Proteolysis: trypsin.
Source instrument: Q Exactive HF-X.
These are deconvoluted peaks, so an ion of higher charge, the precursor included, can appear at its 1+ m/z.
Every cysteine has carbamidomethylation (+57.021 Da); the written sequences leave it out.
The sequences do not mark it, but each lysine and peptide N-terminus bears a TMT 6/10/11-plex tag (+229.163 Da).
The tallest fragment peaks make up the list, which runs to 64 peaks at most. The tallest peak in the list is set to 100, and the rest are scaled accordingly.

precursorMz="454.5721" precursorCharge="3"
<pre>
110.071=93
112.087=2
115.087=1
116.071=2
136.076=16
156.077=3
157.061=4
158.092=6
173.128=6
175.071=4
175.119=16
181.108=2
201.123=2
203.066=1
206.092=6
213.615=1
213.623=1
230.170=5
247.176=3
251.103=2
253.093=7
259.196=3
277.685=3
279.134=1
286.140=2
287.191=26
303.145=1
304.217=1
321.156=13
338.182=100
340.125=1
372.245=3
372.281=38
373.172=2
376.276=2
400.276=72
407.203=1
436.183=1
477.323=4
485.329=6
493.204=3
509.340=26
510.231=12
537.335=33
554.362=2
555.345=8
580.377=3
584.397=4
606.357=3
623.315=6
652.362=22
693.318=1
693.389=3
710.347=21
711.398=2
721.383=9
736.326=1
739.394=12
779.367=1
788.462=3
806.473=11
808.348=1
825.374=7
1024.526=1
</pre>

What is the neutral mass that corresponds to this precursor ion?
Multiplying (m/z − 1.00728) by 3 gives a neutral mass of 1360.694 Da.

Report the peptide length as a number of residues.
10 amino acid residues.

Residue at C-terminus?
Arginine, R.

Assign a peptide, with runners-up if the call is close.
#1 GIHN[Deamidated]SIGDYR, probability 0.99

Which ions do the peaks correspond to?
175.119	y1+
338.182	y2+
510.231	y4+
623.315	y5+
710.347	y6+
825.374	y7+
287.191	b1+
400.276	b2+
537.335	b3+
652.362	b4+
739.394	b5+
1024.526	b8+
158.092	y1-NH3+
321.156	y2-NH3+
436.183	y3-NH3+
493.204	y4-NH3+
693.318	y6-NH3+
808.348	y7-NH3+
721.383	b5-H2O+
259.196	a1+
372.281	a2+
509.340	a3+
711.398	a5+
173.128	internal SI-CO
175.071	internal N[Deamidated]S-CO
201.123	internal SI
203.066	internal N[Deamidated]S
253.093	internal HN[Deamidated]
286.140	internal IGD
340.125	internal HN[Deamidated]S
373.172	internal N[Deamidated]SIG
110.071	immonium H
112.087	immonium R-NH3
136.076	immonium Y
230.170	cleaved tag

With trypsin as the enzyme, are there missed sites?
It has none.

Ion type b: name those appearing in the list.
b1, b2, b3, b4, b5 and b8.

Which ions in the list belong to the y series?
y1, y2, y4, y5, y6 and y7.

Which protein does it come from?
Desmoplakin (DSP, P15924), residues 223 to 232.